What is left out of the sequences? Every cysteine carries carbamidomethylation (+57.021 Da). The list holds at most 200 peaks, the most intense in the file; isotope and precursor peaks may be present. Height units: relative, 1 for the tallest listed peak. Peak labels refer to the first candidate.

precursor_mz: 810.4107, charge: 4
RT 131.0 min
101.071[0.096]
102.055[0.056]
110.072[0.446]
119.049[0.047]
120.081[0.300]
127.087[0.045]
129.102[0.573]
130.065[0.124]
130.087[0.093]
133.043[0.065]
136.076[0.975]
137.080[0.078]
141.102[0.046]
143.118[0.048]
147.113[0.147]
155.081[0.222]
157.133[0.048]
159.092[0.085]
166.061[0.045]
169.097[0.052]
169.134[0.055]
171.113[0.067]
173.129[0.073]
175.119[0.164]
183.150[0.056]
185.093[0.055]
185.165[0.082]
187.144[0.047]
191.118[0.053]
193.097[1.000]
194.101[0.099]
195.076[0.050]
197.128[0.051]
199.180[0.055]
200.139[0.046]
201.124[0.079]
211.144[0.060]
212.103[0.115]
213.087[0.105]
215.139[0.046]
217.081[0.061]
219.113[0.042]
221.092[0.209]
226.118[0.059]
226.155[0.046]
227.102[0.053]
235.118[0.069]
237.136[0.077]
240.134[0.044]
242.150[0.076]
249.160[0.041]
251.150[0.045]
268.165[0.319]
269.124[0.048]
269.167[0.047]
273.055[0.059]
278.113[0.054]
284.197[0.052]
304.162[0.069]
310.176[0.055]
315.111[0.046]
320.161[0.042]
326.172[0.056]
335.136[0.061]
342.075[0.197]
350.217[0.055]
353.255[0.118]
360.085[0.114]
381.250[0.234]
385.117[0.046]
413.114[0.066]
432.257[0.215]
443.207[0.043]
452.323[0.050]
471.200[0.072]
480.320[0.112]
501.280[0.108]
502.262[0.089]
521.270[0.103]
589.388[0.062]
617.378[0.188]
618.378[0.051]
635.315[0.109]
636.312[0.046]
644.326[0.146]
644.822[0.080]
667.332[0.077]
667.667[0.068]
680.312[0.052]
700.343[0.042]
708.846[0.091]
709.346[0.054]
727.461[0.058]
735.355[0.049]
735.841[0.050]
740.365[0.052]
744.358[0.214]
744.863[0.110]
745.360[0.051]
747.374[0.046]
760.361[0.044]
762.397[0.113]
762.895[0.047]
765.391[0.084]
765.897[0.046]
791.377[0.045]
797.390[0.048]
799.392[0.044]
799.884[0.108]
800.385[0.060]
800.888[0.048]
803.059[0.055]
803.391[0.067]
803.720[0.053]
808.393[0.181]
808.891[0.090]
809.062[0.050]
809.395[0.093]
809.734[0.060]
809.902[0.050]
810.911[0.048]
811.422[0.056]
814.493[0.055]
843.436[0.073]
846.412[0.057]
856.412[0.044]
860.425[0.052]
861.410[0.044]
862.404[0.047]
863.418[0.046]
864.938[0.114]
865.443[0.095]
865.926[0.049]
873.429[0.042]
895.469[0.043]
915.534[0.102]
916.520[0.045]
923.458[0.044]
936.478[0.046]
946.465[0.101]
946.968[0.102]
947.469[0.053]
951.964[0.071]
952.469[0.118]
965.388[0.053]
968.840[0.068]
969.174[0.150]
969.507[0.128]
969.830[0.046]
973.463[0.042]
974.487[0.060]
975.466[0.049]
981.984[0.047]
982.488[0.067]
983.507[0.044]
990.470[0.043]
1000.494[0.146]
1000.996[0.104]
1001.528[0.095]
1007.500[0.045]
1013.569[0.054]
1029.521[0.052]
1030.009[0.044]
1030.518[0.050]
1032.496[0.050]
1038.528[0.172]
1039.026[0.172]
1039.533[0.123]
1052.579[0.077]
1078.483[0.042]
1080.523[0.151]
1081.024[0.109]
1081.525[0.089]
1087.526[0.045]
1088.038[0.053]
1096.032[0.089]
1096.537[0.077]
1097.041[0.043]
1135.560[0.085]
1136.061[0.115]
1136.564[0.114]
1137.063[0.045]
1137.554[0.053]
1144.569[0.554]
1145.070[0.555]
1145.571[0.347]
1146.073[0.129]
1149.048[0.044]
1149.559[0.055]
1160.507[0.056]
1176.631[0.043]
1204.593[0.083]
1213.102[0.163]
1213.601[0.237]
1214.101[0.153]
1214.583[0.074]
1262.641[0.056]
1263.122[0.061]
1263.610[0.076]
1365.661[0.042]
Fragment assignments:
193.097 → a2
136.076 → immonium Y
129.102 → y1-H2O
1145.070 → y21++ 13C
1144.569 → y21++
110.072 → immonium H
1145.571 → y21++ 13C2
268.165 → internal PGL
1213.601 → y22++ 13C
381.250 → internal PGLL
155.081 → internal PG
432.257 → y3
744.358 → y14++
221.092 → b2
617.378 → internal PGLLVH
808.393 → y15++
1038.528 → y19++
1039.026 → y19++ 13C
1213.102 → y22++
1214.101 → y22++ 13C2
969.174 → y27+++ 13C
147.113 → y1
644.326 → y12++
1146.073 → y21++ 13C3
969.507 → y27+++ 13C2
1039.533 → y19++ 13C2
212.103 → internal NP
1136.061 → y21-H2O++ 13C
864.938 → y16++
1136.564 → y21-H2O++ 13C2
480.320 → internal PGLLV
744.863 → y14++ 13C
635.315 → y12-H2O++
799.884 → y15-NH3++
501.280 → y8++
213.087 → internal PD
946.968 → y17++ 13C
946.465 → y17++
194.101 → a2 13C
101.071 → immonium Q
865.443 → y16++ 13C
130.087 → y1-NH3
809.395 → y15++ 13C2
708.846 → y13++
808.891 → y15++ 13C
1096.032 → y20++
1135.560 → y21-H2O++
1204.593 → y22-NH3++
644.822 → y12++ 13C
137.080 → immonium Y 13C
1096.537 → y20++ 13C
237.136 → internal VH
242.150 → internal LQ
471.200 → b5-H2O
235.118 → internal HP
968.840 → y27+++
171.113 → internal GL
982.488 → y18++ 13C
335.136 → b3
800.385 → y15-NH3++ 13C
102.055 → immonium E
1262.641 → y23++
326.172 → internal PDL
185.093 → internal PD-CO
350.217 → internal LVH
278.113 → internal YN
709.346 → y13++ 13C
947.469 → y17++ 13C2
1029.521 → y19-H2O++
284.197 → internal GLL
745.360 → y14++ 13C2
618.378 → internal PGLLVH 13C
809.902 → y15++ 13C3
1030.518 → y19-NH3++ 13C
735.355 → y14-H2O++
143.118 → internal GL-CO
269.124 → internal NPG
800.888 → y15-NH3++ 13C2
981.984 → y18++
269.167 → internal PGL 13C
747.374 → b14-NH3++
1137.063 → y21-H2O++ 13C3
127.087 → internal PG-CO
1087.526 → y20-NH3++
799.392 → y15-H2O++
1030.009 → y19-NH3++
1097.041 → y20++ 13C2
973.463 → y18-NH3++
Interpretation: GYNPGLLVHPDLAYLQAEGGGDRQLGDREK, 99%
Modifications: none | Calculated monoisotopic mass: 3237.6167 Da | Precursor error: -0.9 ppm | Cleavages seen: 17 of 29 | Taxon: Homo sapiens | Order not fixed by the main ion series: G1-Y2, P4-L7, G19-D22, R23-D27, R28-E29

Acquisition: The sample under study is from Homo sapiens. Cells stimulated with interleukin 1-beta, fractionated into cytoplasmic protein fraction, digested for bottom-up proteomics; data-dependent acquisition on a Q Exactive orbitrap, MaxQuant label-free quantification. The sample: material: primary fibroblasts; treatment: interleukin 1-beta; extract: cytoplasmic fraction; method: Q Exactive, data-dependent, label-free. The digestion used trypsin. Acquired with HCD fragmentation.